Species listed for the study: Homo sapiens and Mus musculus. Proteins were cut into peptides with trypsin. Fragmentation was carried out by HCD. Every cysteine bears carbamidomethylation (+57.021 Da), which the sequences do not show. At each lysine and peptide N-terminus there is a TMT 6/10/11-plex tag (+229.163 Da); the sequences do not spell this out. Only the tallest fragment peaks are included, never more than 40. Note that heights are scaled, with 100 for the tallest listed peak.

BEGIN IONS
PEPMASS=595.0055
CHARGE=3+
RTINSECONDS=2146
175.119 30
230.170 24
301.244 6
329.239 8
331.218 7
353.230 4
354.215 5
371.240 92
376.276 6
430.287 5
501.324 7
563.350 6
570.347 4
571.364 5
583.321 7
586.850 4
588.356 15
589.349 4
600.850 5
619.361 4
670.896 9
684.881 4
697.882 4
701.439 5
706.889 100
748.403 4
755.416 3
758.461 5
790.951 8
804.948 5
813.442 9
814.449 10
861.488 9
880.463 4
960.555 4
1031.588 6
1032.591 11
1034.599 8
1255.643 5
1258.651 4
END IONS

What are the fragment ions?
- y1, 175.12
- y3, 371.24
- y5, 583.32
- b1, 331.22
- b2, 430.29
- b3, 501.32
- b4, 588.36
- b5, 701.44
- b6, 758.46
- b10^2, 600.85
- b12^2, 706.89
- b13^2, 755.42
- b14^2, 804.95
- y3-18, 353.23
- y3-17, 354.22
- y8-17, 880.46
- b4-18, 570.35
- b12-18^2, 697.88
- intact tag, 230.17

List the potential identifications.
- TVASLGQGTRPDPVR, confident

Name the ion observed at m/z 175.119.
The signal at m/z 175.119 corresponds to y1, namely the last residue (R), charge 1+.